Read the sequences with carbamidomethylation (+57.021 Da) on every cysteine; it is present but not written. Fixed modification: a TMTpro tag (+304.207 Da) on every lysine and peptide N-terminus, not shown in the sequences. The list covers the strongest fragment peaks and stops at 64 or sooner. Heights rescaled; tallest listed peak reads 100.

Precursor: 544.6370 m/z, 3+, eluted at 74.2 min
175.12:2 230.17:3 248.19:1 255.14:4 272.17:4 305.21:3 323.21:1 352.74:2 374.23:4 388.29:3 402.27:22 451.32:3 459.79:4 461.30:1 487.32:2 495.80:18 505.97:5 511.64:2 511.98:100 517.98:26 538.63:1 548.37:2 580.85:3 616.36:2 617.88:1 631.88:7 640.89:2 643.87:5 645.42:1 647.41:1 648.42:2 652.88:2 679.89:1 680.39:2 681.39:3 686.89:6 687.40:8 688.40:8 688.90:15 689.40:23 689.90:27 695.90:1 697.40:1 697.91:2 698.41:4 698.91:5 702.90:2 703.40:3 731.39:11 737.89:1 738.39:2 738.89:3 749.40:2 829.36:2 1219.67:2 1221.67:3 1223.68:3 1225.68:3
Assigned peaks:
511.98  precursor-H3PO4 3+
402.27  y4 2+
731.39  b4-H3PO4
631.88  b6-H3PO4 2+
459.79  y5 2+
255.14  y2-NH3
272.17  y2
305.21  cleaved tag
580.85  y7 2+
616.36  b3-H3PO4
829.36  b4
175.12  y1
487.32  b2-H3PO4
352.74  y3 2+
538.63  precursor-H2O 3+
Leading candidate: S(ph)LEDVKPR - 99%
Mods: phosphorylation on S1; Formula: C56[13C]14H121N14[15N]4O23P; Monoisotopic mass: 1630.8941 Da; Precursor mass error: -3.0 ppm; Bonds covered: 6 of 7; Observed mass: 1630.889 Da; Residues the ladder does not order: L2-E3

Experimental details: Phosphoproteomics runs (pSer/pThr/pTyr) of TMT-labelled multiplexed samples, acquired in several TMT batches, each fractionated before LC-MS. Sample conditions: fraction: 6. Peptides were produced with trypsin as the protease. The technique used to fragment the peptides was HCD.